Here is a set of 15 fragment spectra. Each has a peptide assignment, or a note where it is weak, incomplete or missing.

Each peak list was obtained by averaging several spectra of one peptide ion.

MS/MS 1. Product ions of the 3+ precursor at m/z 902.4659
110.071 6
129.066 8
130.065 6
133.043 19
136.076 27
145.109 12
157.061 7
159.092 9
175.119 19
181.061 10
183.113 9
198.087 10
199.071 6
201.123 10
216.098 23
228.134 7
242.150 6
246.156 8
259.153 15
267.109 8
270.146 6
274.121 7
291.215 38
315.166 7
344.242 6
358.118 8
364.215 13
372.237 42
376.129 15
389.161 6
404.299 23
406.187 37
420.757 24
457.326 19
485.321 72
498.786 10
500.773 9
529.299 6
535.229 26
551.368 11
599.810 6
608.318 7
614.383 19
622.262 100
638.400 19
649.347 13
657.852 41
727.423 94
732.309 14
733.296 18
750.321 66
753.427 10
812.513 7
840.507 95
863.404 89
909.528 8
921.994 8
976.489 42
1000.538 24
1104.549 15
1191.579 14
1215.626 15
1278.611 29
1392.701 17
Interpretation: [+144.1021]-NLIQNLC[+57.0215]SQVLSSQLLQSEC[+57.0215]AR
Reliability: 99%
Formula: C109[13C]3H193N34[15N]O38S2
What each peak is: 175.119 = y1, 246.156 = y2, 406.187 = y3, 535.229 = y4, 622.262 = y5, 750.321 = y6, 863.404 = y7, 976.489 = y8, 1104.549 = y9, 1191.579 = y10, 1278.611 = y11, 259.153 = b1, 372.237 = b2, 485.321 = b3, 727.423 = b5, 840.507 = b6, 1000.538 = b7, 1215.626 = b9, 389.161 = y3-NH3, 732.309 = y6-H2O, 733.296 = y6-NH3, 344.242 = a2, 457.326 = a3, 812.513 = a6, 183.113 = internal LS-H2O, 198.087 = internal SQ-H2O, 201.123 = internal LS, 216.098 = internal SQ, 228.134 = internal NL, 242.150 = internal IQ, 274.121 = internal LC[+57.0215], 315.166 = internal SQV, 358.118 = internal C[+57.0215]SQ-H2O, 376.129 = internal C[+57.0215]SQ, 133.043 = imm. C(cam), 145.109 = cleaved tag

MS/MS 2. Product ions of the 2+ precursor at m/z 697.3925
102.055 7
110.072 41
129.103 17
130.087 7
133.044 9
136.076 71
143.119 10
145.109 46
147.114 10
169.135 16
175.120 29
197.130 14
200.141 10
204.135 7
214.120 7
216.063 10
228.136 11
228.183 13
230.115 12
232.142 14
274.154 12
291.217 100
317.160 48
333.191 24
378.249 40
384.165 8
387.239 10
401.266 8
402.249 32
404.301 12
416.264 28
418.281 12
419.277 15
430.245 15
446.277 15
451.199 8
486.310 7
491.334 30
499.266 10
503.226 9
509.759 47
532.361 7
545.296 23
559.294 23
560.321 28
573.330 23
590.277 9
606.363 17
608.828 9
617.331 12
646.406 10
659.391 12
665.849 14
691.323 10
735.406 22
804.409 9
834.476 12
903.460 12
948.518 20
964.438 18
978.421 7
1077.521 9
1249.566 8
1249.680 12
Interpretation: [+144.1021]-STINVEDISK[+144.1021]
Reliability: 99%
Formula: C54[13C]6H104N14[15N]2O21
What each peak is: 291.217 = y1, 378.249 = y2, 491.334 = y3, 606.363 = y4, 735.406 = y5, 834.476 = y6, 948.518 = y7, 232.142 = b1, 333.191 = b2, 446.277 = b3, 560.321 = b4, 659.391 = b5, 903.460 = b7, 418.281 = a3, 102.055 = imm. E, 145.109 = cleaved tag

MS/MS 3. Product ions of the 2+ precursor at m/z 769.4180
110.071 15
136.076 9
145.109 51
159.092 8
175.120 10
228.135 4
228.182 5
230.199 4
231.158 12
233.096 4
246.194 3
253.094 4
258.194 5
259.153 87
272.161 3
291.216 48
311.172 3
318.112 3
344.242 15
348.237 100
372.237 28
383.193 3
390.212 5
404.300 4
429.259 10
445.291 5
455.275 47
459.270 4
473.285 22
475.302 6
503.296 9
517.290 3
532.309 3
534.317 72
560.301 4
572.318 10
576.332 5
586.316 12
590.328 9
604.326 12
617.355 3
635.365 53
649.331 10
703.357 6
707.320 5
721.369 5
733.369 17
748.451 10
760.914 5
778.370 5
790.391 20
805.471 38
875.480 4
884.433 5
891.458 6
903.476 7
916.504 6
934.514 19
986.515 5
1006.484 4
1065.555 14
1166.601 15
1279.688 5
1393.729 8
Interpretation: [+144.1021]-NITMEGLTWGK[+144.1021]
Reliability: 99%
Formula: C63[13C]6H112N16[15N]2O19S
What each peak is: 291.216 = y1, 348.237 = y2, 534.317 = y3, 635.365 = y4, 748.451 = y5, 805.471 = y6, 934.514 = y7, 1065.555 = y8, 1166.601 = y9, 1279.688 = y10, 259.153 = b1, 372.237 = b2, 473.285 = b3, 604.326 = b4, 733.369 = b5, 790.391 = b6, 903.476 = b7, 517.290 = y3-NH3, 617.355 = y4-H2O, 916.504 = y7-H2O, 455.275 = b3-H2O, 586.316 = b4-H2O, 986.515 = b8-H2O, 231.158 = a1, 344.242 = a2, 445.291 = a3, 576.332 = a4, 875.480 = a7, 760.914 = prec-NH3++, 233.096 = internal TM, 272.161 = internal GLT, 318.112 = internal MEG, 159.092 = imm. W, 145.109 = cleaved tag

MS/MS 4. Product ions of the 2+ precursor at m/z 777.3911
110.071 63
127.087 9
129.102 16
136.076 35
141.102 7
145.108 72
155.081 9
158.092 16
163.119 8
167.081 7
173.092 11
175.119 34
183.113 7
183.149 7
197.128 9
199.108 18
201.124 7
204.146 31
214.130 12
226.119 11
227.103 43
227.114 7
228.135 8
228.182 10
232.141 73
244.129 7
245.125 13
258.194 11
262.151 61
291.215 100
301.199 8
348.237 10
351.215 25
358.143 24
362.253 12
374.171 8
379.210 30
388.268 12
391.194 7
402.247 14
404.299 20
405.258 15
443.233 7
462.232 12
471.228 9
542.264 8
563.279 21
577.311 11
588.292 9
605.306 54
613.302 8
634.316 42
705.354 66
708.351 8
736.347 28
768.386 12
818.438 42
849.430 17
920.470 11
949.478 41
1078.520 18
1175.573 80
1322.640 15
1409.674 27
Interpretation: [+144.1021]-SFPEMLAATAESR
Reliability: 99%
Formula: C64[13C]3H108N17[15N]O22S
What each peak is: 175.119 = y1, 262.151 = y2, 391.194 = y3, 462.232 = y4, 563.279 = y5, 634.316 = y6, 705.354 = y7, 818.438 = y8, 949.478 = y9, 1078.520 = y10, 1175.573 = y11, 588.292 = y11++, 1322.640 = y12, 232.141 = b1, 379.210 = b2, 605.306 = b4, 736.347 = b5, 849.430 = b6, 920.470 = b7, 158.092 = y1-NH3, 245.125 = y2-NH3, 374.171 = y3-NH3, 204.146 = a1, 351.215 = a2, 577.311 = a4, 708.351 = a5, 768.386 = prec-H2O++, 155.081 = internal AT-H2O, 173.092 = internal AT, 199.108 = internal PE-CO, 226.119 = internal AAT-H2O, 227.103 = internal PE, 244.129 = internal AAT, 358.143 = internal PEM, 471.228 = internal PEML, 542.264 = internal PEMLA, 613.302 = internal PEMLAA, 145.108 = cleaved tag

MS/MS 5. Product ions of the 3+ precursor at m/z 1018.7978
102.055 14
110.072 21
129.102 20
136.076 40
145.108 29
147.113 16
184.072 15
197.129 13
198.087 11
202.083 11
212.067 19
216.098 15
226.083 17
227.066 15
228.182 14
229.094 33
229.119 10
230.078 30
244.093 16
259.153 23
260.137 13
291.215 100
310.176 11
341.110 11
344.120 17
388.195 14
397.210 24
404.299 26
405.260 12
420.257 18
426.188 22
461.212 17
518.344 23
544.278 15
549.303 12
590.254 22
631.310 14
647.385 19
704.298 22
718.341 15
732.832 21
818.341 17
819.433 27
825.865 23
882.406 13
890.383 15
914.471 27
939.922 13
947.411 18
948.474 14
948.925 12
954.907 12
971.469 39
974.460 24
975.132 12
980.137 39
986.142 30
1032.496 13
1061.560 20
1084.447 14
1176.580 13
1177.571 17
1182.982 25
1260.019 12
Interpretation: [+144.1021]-NENTS[+79.9663]EVNDYSK[+144.1021]EDIEGDENLK[+144.1021]
Reliability: 65%
Also possible: [+144.1021]-NENT[+79.9663]SEVNDYSK[+144.1021]EDIEGDENLK[+144.1021], 30%
Too few site-determining ions to place the modification firmly.
What each peak is (best match): 291.215 = y1, 404.299 = y2, 518.344 = y3, 647.385 = y4, 819.433 = y6, 948.474 = y7, 1061.560 = y8, 1176.580 = y9, 914.471 = y13++, 259.153 = b1, 388.195 = b2, 1177.571 = y18-H3PO4++, 1260.019 = b19-H2O++, 986.142 = prec-H3PO4+++, 102.055 = imm. E, 136.076 = imm. Y, 145.108 = cleaved tag

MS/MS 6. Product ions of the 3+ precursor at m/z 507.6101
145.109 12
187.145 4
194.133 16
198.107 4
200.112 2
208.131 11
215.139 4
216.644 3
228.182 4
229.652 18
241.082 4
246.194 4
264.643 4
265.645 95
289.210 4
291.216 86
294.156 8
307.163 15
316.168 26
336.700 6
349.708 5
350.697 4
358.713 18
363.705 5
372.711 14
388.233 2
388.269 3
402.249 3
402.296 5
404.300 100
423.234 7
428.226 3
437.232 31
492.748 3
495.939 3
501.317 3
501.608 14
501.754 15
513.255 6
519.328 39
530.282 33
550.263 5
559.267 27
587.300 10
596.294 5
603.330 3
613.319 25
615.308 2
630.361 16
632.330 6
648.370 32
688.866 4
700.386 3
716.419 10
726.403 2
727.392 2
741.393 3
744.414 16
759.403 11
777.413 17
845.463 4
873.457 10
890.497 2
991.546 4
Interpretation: [+144.1021]-RNDTLEEDLK[+144.1021]
Reliability: 99%
Formula: C58[13C]6H109N17[15N]2O23
What each peak is: 291.216 = y1, 404.300 = y2, 519.328 = y3, 648.370 = y4, 777.413 = y5, 890.497 = y6, 991.546 = y7, 208.131 = b2++, 530.282 = b3, 265.645 = b3++, 316.168 = b4++, 744.414 = b5, 372.711 = b5++, 873.457 = b6, 437.232 = b6++, 501.754 = b7++, 559.267 = b8++, 501.317 = y3-H2O, 630.361 = y4-H2O, 759.403 = y5-H2O, 513.255 = b3-NH3, 613.319 = b4-H2O, 307.163 = b4-H2O++, 726.403 = b5-H2O, 727.392 = b5-NH3, 363.705 = b5-H2O++, 428.226 = b6-H2O++, 492.748 = b7-H2O++, 550.263 = b8-H2O++, 716.419 = a5, 845.463 = a6, 501.608 = prec-H2O+++, 187.145 = internal TL-CO, 215.139 = internal TL, 145.109 = cleaved tag

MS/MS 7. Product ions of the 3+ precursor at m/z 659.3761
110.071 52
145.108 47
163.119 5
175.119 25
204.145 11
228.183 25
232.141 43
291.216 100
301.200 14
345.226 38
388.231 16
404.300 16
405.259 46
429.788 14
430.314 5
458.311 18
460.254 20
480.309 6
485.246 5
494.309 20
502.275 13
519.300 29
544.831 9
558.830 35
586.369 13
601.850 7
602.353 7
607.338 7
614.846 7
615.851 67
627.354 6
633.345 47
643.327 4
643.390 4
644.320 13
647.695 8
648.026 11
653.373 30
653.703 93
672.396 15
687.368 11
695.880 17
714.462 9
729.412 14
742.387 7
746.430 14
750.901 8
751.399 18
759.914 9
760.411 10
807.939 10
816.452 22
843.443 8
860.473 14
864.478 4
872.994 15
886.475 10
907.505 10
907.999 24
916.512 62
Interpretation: [+144.1021]-SIIQK[+144.1021]EENINNNK[+144.1021]
Reliability: 99%
Formula: C76[13C]9H146N23[15N]3O27
What each peak is: 291.216 = y1, 405.259 = y2, 519.300 = y3, 633.345 = y4, 746.430 = y5, 860.473 = y6, 695.880 = y9++, 759.914 = y10++, 816.452 = y11++, 872.994 = y12++, 232.141 = b1, 345.226 = b2, 458.311 = b3, 586.369 = b4, 429.788 = b5++, 494.309 = b6++, 558.830 = b7++, 615.851 = b8++, 672.396 = b9++, 729.412 = b10++, 388.231 = y2-NH3, 502.275 = y3-NH3, 687.368 = y9-NH3++, 750.901 = y10-H2O++, 751.399 = y10-NH3++, 807.939 = y11-NH3++, 864.478 = y12-NH3++, 607.338 = b8-NH3++, 204.145 = a1, 430.314 = a3, 653.373 = prec-H2O+++, 653.703 = prec-NH3+++, 643.390 = internal IQK[+144.1021]E, 145.108 = cleaved tag, 760.411 = y10++ 13C

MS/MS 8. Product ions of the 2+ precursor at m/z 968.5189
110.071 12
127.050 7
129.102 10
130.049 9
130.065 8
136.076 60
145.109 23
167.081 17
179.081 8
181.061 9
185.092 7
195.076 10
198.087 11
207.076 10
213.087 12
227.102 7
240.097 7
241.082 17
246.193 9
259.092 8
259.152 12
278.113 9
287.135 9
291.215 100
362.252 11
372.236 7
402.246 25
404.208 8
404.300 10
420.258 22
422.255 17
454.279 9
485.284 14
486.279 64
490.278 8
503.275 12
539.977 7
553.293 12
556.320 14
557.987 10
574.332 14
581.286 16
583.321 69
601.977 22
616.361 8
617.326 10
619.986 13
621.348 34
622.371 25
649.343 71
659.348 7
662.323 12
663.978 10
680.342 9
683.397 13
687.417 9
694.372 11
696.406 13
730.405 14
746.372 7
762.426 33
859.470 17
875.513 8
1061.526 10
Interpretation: [+144.1021]-NLNYLISDYIYEK[+144.1021]
Reliability: 99%
Formula: C85[13C]6H138N18[15N]2O26
What each peak is: 291.215 = y1, 420.258 = y2, 583.321 = y3, 696.406 = y4, 859.470 = y5, 1061.526 = y7, 259.152 = b1, 372.236 = b2, 486.279 = b3, 649.343 = b4, 762.426 = b5, 875.513 = b6, 402.246 = y2-H2O, 621.348 = a4, 278.113 = internal NY, 136.076 = imm. Y, 145.109 = cleaved tag

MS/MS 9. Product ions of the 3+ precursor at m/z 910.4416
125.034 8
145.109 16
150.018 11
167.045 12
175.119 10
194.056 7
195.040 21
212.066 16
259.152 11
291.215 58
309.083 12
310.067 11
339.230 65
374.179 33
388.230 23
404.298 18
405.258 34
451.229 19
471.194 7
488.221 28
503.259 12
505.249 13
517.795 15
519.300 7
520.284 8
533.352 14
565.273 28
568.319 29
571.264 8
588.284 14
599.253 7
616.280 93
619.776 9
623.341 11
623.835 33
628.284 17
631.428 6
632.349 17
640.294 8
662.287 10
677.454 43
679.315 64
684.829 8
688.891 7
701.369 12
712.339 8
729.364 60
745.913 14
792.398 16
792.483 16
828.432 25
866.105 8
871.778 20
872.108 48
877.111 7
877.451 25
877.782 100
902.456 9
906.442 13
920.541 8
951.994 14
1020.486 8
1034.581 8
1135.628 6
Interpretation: [+144.1021]-NDNQLVS[+79.9663]EDNIQTNQDK[+144.1021]NK[+144.1021]
Reliability: 99%
Formula: C100[13C]9H182N32[15N]3O44P
What each peak is: 291.215 = y1, 405.258 = y2, 677.454 = y3, 339.230 = y3++, 792.483 = y4, 920.541 = y5, 1034.581 = y6, 517.795 = y6++, 1135.628 = y7, 568.319 = y7++, 632.349 = y8++, 688.891 = y9++, 745.913 = y10++, 259.152 = b1, 374.179 = b2, 488.221 = b3, 616.280 = b4, 729.364 = b5, 828.432 = b6, 388.230 = y2-NH3, 623.341 = y8-H2O++, 623.835 = y8-NH3++, 902.456 = y13-H3PO4++, 951.994 = y14-H3PO4++, 471.194 = b3-NH3, 599.253 = b4-NH3, 712.339 = b5-NH3, 588.284 = a4, 701.369 = a5, 877.782 = prec-H3PO4+++, 145.109 = cleaved tag

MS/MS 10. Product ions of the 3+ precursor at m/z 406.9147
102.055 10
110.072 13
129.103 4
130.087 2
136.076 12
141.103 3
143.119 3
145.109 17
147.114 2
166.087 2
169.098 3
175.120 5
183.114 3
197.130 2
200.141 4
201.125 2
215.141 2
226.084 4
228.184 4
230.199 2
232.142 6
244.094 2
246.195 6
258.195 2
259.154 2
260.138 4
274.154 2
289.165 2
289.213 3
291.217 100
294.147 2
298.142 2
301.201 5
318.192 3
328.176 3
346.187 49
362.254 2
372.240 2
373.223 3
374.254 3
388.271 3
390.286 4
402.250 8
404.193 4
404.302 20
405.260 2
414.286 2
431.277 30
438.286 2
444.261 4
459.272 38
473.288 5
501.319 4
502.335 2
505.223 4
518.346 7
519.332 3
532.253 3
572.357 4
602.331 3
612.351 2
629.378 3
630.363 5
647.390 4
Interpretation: [+144.1021]-SNIIENIK[+144.1021]
Reliability: 99%
Formula: C48[13C]6H95N13[15N]2O16
What each peak is: 291.217 = y1, 404.302 = y2, 518.346 = y3, 647.390 = y4, 232.142 = b1, 346.187 = b2, 459.272 = b3, 572.357 = b4, 501.319 = y3-NH3, 629.378 = y4-H2O, 630.363 = y4-NH3, 328.176 = b2-H2O, 318.192 = a2, 431.277 = a3, 226.084 = internal EN-H2O, 244.094 = internal EN, 102.055 = imm. E, 145.109 = cleaved tag

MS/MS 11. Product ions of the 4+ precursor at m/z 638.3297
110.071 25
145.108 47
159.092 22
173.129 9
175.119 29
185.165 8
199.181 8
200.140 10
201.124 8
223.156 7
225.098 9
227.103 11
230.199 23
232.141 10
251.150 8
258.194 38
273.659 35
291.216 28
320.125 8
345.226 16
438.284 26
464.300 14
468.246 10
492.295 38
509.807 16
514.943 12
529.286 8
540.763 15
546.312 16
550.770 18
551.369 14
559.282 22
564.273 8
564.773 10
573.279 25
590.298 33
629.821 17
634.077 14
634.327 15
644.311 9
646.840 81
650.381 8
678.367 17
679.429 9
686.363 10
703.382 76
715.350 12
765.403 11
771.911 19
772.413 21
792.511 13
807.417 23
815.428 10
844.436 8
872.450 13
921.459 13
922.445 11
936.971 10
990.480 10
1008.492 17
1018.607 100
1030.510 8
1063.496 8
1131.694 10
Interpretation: [+144.1021]-SLFWENSHLLVNSFADNTRR
Reliability: 99%
Formula: C111[13C]3H172N33[15N]O33
What each peak is: 175.119 = y1, 546.312 = y4, 273.659 = y4++, 540.763 = y9++, 590.298 = y10++, 646.840 = y11++, 703.382 = y12++, 771.911 = y13++, 514.943 = y13+++, 815.428 = y14++, 872.450 = y15++, 936.971 = y16++, 232.141 = b1, 345.226 = b2, 492.295 = b3, 807.417 = b5, 921.459 = b6, 1008.492 = b7, 573.279 = b8++, 629.821 = b9++, 686.363 = b10++, 529.286 = y4-NH3, 644.311 = y5-NH3, 715.350 = y6-NH3, 1063.496 = y9-NH3, 990.480 = b7-H2O, 564.273 = b8-H2O++, 464.300 = a3, 634.077 = prec-NH3++++, 223.156 = internal HL-CO, 225.098 = internal SH, 251.150 = internal HL, 110.071 = imm. H, 159.092 = imm. W, 145.108 = cleaved tag, 564.773 = b8-H2O++ 13C, 634.327 = prec-NH3++++ 13C, 772.413 = y13++ 13C

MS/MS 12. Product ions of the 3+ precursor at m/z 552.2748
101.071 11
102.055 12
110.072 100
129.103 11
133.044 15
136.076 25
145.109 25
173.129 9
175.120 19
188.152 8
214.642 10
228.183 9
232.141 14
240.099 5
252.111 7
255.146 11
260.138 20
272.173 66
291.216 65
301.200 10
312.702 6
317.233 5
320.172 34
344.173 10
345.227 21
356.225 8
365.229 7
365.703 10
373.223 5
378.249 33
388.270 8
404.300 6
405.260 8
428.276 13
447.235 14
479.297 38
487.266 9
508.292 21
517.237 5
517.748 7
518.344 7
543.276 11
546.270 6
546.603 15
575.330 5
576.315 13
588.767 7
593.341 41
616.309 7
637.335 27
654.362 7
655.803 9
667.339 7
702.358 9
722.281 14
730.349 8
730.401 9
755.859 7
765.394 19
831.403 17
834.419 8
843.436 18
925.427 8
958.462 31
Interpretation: [+144.1021]-SIYEQC[+57.0215]HNTSK[+144.1021]
Reliability: 99%
Formula: C64[13C]6H111N19[15N]2O23S
What each peak is: 291.216 = y1, 378.249 = y2, 479.297 = y3, 593.341 = y4, 730.401 = y5, 365.703 = y5++, 655.803 = y9++, 232.141 = b1, 345.227 = b2, 508.292 = b3, 637.335 = b4, 765.394 = b5, 925.427 = b6, 588.767 = b8++, 575.330 = y4-H2O, 576.315 = y4-NH3, 317.233 = a2, 546.270 = prec-H2O+++, 546.603 = prec-NH3+++, 252.111 = internal HN, 101.071 = imm. Q, 102.055 = imm. E, 110.072 = imm. H, 133.044 = imm. C(cam), 136.076 = imm. Y, 145.109 = cleaved tag

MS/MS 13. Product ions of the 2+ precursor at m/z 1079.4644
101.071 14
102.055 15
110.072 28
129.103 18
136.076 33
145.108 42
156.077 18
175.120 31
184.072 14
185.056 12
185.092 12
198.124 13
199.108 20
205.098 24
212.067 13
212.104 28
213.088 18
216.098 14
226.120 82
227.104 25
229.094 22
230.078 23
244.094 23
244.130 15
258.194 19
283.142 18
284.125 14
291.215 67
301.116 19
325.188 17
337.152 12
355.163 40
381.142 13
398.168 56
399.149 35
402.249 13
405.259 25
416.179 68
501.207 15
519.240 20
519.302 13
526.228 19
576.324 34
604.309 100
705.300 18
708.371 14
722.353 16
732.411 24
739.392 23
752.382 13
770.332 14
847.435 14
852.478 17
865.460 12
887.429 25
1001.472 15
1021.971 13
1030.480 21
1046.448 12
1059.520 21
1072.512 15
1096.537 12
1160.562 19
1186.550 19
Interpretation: [+144.1021]-SGDDNS[+79.9663]YVEDIYGNNK[+144.1021]
Reliability: 50%
Also possible: [+144.1021]-S[+79.9663]GDDNSYVEDIYGNNK[+144.1021], 35%
Too few site-determining ions to place the modification firmly.
What each peak is (best match): 291.215 = y1, 405.259 = y2, 519.302 = y3, 576.324 = y4, 739.392 = y5, 852.478 = y6, 1096.537 = y8, 501.207 = b4-H2O, 1030.480 = prec-H3PO4++, 102.055 = imm. E, 136.076 = imm. Y, 145.108 = cleaved tag

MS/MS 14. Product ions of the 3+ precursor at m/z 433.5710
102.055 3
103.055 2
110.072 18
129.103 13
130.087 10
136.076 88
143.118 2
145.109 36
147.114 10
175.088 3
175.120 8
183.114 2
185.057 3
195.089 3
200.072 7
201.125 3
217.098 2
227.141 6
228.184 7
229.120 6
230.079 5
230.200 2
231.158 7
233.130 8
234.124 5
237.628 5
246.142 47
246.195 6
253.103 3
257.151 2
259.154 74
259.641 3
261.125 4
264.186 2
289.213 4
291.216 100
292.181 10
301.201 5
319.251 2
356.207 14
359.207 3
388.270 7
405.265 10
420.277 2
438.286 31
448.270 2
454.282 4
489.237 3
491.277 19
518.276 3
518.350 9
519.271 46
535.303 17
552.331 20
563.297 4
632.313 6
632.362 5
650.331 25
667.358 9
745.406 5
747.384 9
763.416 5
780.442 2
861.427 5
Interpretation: [+144.1021]-NPYLDNFK[+144.1021]
Reliability: 99%
Formula: C55[13C]6H91N13[15N]2O16
What each peak is: 291.216 = y1, 438.286 = y2, 552.331 = y3, 667.358 = y4, 780.442 = y5, 259.154 = b1, 356.207 = b2, 519.271 = b3, 632.362 = b4, 747.384 = b5, 861.427 = b6, 420.277 = y2-H2O, 535.303 = y3-NH3, 650.331 = y4-NH3, 763.416 = y5-NH3, 231.158 = a1, 491.277 = a3, 201.125 = internal LD-CO, 229.120 = internal LD, 230.079 = internal DN, 233.130 = internal PY-CO, 261.125 = internal PY, 489.237 = internal PYLD, 136.076 = imm. Y, 145.109 = cleaved tag

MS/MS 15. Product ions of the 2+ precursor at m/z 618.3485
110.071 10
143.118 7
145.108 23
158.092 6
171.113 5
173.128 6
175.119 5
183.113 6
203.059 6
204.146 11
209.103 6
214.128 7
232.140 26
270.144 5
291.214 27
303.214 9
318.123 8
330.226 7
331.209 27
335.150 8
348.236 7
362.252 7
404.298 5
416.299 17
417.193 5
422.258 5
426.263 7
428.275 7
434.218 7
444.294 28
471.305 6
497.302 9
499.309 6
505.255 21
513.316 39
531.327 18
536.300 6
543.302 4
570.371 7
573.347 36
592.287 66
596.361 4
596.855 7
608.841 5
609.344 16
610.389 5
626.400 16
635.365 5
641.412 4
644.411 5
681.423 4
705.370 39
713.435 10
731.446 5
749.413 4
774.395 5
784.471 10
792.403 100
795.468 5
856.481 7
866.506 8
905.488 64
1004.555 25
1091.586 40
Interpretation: [+144.1021]-SVLSLSAVC[+57.0215]R
Reliability: 99%
Formula: C49[13C]3H94N15[15N]O16S
What each peak is: 175.119 = y1, 335.150 = y2, 434.218 = y3, 505.255 = y4, 592.287 = y5, 705.370 = y6, 792.403 = y7, 905.488 = y8, 1004.555 = y9, 232.140 = b1, 331.209 = b2, 444.294 = b3, 531.327 = b4, 644.411 = b5, 731.446 = b6, 158.092 = y1-NH3, 318.123 = y2-NH3, 417.193 = y3-NH3, 774.395 = y7-H2O, 513.316 = b4-H2O, 626.400 = b5-H2O, 713.435 = b6-H2O, 784.471 = b7-H2O, 204.146 = a1, 303.214 = a2, 416.299 = a3, 609.344 = prec-H2O++, 143.118 = internal AV-CO, 171.113 = internal AV, 145.108 = cleaved tag

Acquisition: Sample organism: Plasmodium falciparum. Dissociation method: HCD.